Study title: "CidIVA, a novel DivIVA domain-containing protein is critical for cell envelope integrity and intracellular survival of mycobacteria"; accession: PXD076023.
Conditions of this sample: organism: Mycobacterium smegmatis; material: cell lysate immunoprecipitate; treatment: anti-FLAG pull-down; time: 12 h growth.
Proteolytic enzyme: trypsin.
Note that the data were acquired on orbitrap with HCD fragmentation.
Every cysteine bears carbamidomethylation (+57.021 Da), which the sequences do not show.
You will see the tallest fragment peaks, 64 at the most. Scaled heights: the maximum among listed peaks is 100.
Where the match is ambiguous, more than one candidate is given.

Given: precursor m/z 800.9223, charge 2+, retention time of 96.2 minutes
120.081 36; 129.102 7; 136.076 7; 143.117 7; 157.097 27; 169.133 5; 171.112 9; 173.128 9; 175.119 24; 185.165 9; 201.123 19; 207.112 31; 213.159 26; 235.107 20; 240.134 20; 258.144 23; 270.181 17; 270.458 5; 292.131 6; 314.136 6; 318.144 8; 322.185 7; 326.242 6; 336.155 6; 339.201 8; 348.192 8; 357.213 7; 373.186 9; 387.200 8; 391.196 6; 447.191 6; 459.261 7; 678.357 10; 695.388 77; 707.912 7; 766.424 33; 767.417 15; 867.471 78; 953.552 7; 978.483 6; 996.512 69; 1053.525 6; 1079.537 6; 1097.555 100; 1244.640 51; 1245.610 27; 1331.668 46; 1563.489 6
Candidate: VGLSFTETAPYLFR (near certain, 99%)
Mass error: +0.2 ppm
Cleavages seen: 10 of 13
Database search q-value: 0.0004
Observed mass: 1599.830 Da
Stretches of unproven order: V1-G2, P10-L12
Peak identities: 1097.555 -> y9, 867.471 -> y7, 695.388 -> y5, 996.512 -> y8, 1244.640 -> y10, 1331.668 -> y11, 120.081 -> F immonium, 766.424 -> y6, 207.112 -> int. SF-CO, 157.097 -> b2, 175.119 -> y1, 258.144 -> int. GLS, 240.134 -> int. GLS-H2O, 235.107 -> int. SF, 201.123 -> int. LS, 270.181 -> b3, 678.357 -> y5-NH3, 171.112 -> int. GL, 173.128 -> int. LS-CO, 318.144 -> int. SFT-H2O, 348.192 -> int. LSF, 339.201 -> b4-H2O, 322.185 -> y2, 357.213 -> b4, 129.102 -> a2, 143.117 -> int. GL-CO, 136.076 -> Y immonium, 336.155 -> int. SFT